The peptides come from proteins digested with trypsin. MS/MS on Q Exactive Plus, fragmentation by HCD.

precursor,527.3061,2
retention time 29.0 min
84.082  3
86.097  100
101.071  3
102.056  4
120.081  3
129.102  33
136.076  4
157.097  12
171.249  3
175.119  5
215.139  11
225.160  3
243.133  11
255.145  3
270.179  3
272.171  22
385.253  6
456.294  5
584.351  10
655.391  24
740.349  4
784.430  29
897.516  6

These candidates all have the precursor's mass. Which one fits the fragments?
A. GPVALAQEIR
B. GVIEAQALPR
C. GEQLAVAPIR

B.

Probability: 99%
Marked peaks: 86.097 -> imm L/I | 101.071 -> imm Q | 102.056 -> imm E | 129.102 -> a2 | 157.097 -> b2 | 175.119 -> y1 | 215.139 -> int. IE-CO | 243.133 -> int. IE | 255.145 -> y2-NH3 | 270.179 -> b3 | 272.171 -> y2 | 385.253 -> y3 | 456.294 -> y4 | 584.351 -> y5 | 655.391 -> y6 | 784.430 -> y7 | 897.516 -> y8